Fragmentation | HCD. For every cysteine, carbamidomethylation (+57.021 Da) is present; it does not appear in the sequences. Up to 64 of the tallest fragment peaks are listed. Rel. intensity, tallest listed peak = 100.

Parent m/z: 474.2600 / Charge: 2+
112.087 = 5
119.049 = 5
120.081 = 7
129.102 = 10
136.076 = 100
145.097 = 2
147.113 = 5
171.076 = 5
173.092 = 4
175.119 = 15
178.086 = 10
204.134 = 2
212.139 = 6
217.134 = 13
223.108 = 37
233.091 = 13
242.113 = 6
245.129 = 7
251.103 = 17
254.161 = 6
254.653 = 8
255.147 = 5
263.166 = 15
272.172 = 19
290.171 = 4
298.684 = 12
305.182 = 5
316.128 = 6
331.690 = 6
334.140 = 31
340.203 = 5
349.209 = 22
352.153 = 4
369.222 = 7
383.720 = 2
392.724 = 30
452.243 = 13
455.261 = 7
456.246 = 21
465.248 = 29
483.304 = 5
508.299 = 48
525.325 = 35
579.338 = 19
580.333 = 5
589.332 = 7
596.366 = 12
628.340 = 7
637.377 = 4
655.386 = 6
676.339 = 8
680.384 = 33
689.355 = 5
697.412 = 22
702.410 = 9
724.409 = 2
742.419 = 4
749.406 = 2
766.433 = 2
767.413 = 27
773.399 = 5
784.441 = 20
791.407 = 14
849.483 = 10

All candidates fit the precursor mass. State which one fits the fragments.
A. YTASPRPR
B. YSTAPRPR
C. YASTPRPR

Candidate B, YSTAPRPR. Matched b and y ions stand at 8 for A, 14 for B and 8 for C.

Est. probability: 90%
Peak assignments:
- Imm-Y, 136.076
- y4-NH3+, 508.299
- a2+, 223.108
- y4+, 525.325
- y6-NH3+, 680.384
- b3-H2O+, 334.140
- y7++, 392.724
- prec-H2O++, 465.248
- y7-NH3+, 767.413
- y6+, 697.412
- y6++, 349.209
- y7+, 784.441
- y2+, 272.172
- y5-NH3+, 579.338
- b2+, 251.103
- y1+, 175.119
- y4++, 263.166
- b2-H2O+, 233.091
- y5+, 596.366
- y5++, 298.684
- b6+, 676.339
- y4-NH3++, 254.653
- y2-H2O+, 254.161
- b7+, 773.399
- y6-H2O++, 340.203
- y2-NH3+, 255.147
- Imm-R-NH3, 112.087
- int. TA, 173.092
- b3+, 352.153
- y5-NH3++, 290.171
- y7-H2O++, 383.720
- int. TA-CO, 145.097
- y7-H2O+, 766.433